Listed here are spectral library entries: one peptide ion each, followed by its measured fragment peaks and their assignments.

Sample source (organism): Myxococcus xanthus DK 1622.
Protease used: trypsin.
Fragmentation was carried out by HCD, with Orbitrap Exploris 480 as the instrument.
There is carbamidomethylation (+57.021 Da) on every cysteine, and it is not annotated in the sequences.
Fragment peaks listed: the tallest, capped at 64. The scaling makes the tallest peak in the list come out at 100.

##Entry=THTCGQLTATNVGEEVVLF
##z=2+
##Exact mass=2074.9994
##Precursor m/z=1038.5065
peak           mz             Intensity [%]  Ion
1              279.171        19.9           y2
2              316.115        18.3           int. GEE
3              324.836        5.2
4              334.180        5.2
5              336.192        5.7
6              368.233        6.4
7              383.187        5.6
8              415.184        16.5           int. VGEE
9              489.471        5.3
10             514.255        14.5
11             529.230        9.7
12             584.257        11.9           b11-H2O²⁺
13             593.268        13.3           b11²⁺
14             627.310        5.7
15             633.810        6.5
16             636.836        6.5
17             642.803        36.1           b12²⁺
18             662.326        6.6
19             668.395        8.4
20             671.315        6.6            b13²⁺
21             671.823        6.8
22             685.275        9.2            b6
23             726.839        12.3           b14-H2O²⁺
24             727.327        14.0           b14-NH3²⁺
25             735.836        44.3           b14²⁺
26             749.366        6.5
27             782.845        13.8
28             786.370        11.6
29             791.356        31.0           b15-H2O²⁺
30             791.852        43.0           b15-NH3²⁺
31             798.367        24.6           b7
32             798.911        8.7
33             799.383        8.7
34             800.356        100.0          b15²⁺
35             801.370        7.7
36             827.386        9.2
37             835.901        9.2
38             840.885        23.7           b16-H2O²⁺
39             849.891        46.9           b16²⁺
40             867.966        9.6
41             868.452        8.7
42             881.398        11.1           b8-H2O
43             890.419        15.9           b17-H2O²⁺
44             897.433        7.8
45             899.415        37.4           b8
46             900.407        10.5
47             903.426        20.3
48             909.450        6.7
49             952.433        9.4            b9-H2O
50             970.442        24.7           b9
51             1028.996       8.2
52             1046.507       7.3
53             1071.491       20.9           b10
54             1126.625       6.8
55             1185.538       26.5           b11
56             1272.698       6.4
57             1284.599       56.6           b12
58             1341.623       14.3           b13
59             1342.660       7.5
60             1357.683       7.8
61             1470.666       12.7           b14
62             1599.723       16.5           b15
63             1698.781       23.0           b16
64             1797.867       15.8           b17
Confidence: 99%

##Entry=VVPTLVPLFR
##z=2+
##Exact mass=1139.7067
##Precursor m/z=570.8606
peak           mz             Intensity [%]  Ion
1              289.132        6.9
2              294.181        17.0           int. PTL-H2O
3              306.160        24.3
4              312.193        28.8           int. PTL
5              334.157        10.2
6              383.267        19.7
7              411.258        16.3           int. VPTL
8              430.233        8.6
9              471.792        100.0          y8²⁺
10             532.324        94.5           y4
11             541.298        6.8
12             631.393        37.1           y5
13             641.364        13.2
14             654.872        10.5
15             744.473        51.9           y6
16             754.450        12.9
17             762.886        7.3
18             803.362        11.9
19             831.338        6.7
20             845.521        44.5           y7
21             855.504        13.7
22             942.575        77.7           y8
Confidence: 99%

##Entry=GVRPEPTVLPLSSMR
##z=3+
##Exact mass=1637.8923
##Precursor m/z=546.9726
peak           mz             Intensity [%]  Ion
1              288.120        2.2
2              313.197        2.4            b3
3              345.684        30.5           y6²⁺
4              360.197        4.9            b7-H2O²⁺
5              369.202        2.8            b7²⁺
6              393.193        2.3            y3
7              395.733        3.9
8              402.224        3.3            y7²⁺
9              403.145        1.8
10             409.729        7.4            b8-H2O²⁺
11             418.734        2.1            b8²⁺
12             426.578        2.6
13             448.257        2.6
14             468.771        2.2
15             475.278        1.6            b9²⁺
16             480.224        19.9           y4
17             508.289        5.3
18             525.786        2.7
19             526.284        6.3
20             539.296        5.6            b5
21             569.382        1.7
22             582.321        2.2
23             582.832        6.5
24             590.841        5.2
25             593.308        13.7           y5
26             623.318        4.6
27             624.321        4.7
28             632.847        2.2
29             633.351        12.9
30             639.365        9.9
31             672.347        2.1            y6-H2O
32             673.342        3.2
33             681.861        2.3
34             690.204        1.7
35             690.361        100.0          y6
36             712.902        1.7
37             713.400        1.7
38             717.381        2.8
39             719.384        17.0           b7-H2O
40             725.878        2.5
41             726.384        24.4
42             737.394        18.5           b7
43             751.414        6.0
44             764.439        1.8
45             774.898        1.6
46             775.395        2.3
47             783.897        9.3
48             784.397        10.4
49             792.436        5.0
50             803.446        7.5            y7
51             808.468        13.2           a8
52             836.464        48.3           b8
53             852.469        2.5
54             864.503        1.7
55             865.497        3.2
56             902.507        2.1            y8
57             921.550        8.3            a9
58             935.531        2.9
59             936.530        3.7
60             949.547        15.9           b9
61             1050.556       3.0
62             1051.559       6.6
63             1164.647       1.7
64             1180.661       2.0
Confidence: 99%